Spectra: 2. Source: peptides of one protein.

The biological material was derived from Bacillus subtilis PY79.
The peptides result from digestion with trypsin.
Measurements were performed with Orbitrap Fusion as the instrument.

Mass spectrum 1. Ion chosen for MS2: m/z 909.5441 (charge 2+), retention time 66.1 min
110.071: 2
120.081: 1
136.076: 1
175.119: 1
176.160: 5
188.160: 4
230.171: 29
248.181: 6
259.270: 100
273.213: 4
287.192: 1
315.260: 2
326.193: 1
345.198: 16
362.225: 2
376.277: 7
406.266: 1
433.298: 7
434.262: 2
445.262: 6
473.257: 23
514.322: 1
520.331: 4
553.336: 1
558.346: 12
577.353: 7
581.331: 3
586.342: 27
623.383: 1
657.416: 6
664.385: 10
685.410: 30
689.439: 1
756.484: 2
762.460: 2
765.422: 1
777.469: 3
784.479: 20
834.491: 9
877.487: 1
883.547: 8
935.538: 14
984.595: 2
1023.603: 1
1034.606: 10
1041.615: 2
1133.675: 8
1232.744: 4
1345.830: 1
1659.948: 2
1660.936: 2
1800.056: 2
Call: [TMT6plex]-DQLVVVTGLSGSGK[TMT6plex]
Chance of being right: 0.99
What each peak is: b4 at 685.410, cleaved tag at 230.171, b3 at 586.342, b2 at 473.257, b5 at 784.479, b1 at 345.198, y8 at 935.538, a3 at 558.346, y9 at 1034.606, y5 at 664.385, y7 at 834.491, y10 at 1133.675, b6 at 883.547, y2 at 433.298, y1 at 376.277, y4 at 577.353, a4 at 657.416, a2 at 445.262, y11 at 1232.744, y3 at 520.331, y6 at 777.469, a5 at 756.484, b8 at 1041.615, b7 at 984.595, b8-H2O at 1023.603, y12 at 1345.830

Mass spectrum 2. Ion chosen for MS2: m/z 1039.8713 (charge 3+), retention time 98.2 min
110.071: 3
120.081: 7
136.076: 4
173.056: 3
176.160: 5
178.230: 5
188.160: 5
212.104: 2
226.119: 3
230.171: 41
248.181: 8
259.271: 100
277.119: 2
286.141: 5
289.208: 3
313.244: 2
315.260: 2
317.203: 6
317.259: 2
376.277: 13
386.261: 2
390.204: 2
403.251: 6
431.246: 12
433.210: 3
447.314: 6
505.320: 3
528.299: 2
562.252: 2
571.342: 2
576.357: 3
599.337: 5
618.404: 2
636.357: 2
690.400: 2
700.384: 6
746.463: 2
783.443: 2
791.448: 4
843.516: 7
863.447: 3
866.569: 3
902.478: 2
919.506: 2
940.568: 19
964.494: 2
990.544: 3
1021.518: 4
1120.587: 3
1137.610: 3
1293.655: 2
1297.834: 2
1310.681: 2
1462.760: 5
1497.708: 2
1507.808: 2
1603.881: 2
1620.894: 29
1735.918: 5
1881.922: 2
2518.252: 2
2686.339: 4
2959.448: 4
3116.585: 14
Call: [TMT6plex]-SNPATYTGVFDDIRDVFAQTNEAK[TMT6plex]
Chance of being right: 0.99
What each peak is: cleaved tag at 230.171, y12 at 1620.894, y1 at 376.277, b2 at 431.246, immonium F at 120.081, y2 at 447.314, b1 at 317.203, b5 at 700.384, a2 at 403.251, y13 at 1735.918, b4 at 599.337, immonium Y at 136.076, y5 at 791.448, b8 at 1021.518, b6 at 863.447, y8 at 1137.610, b9 at 1120.587, a1 at 289.208, internal-PATY at 433.210, y7 at 990.544, y3 at 576.357, y4 at 690.400, b12 at 1497.708, b7 at 964.494, b3 at 528.299, a4 at 571.342, y6 at 919.506, y12-NH3 at 1603.881, y6-NH3 at 902.478, y11 at 1507.808, b15 at 1881.922

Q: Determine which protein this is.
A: UvrABC system protein A (uvrA, O34863).

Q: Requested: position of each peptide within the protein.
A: DQLVVVTGLSGSGK (26-39), SNPATYTGVFDDIRDVFAQTNEAK (697-720).

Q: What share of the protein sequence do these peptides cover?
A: 38 of 957 residues (4%).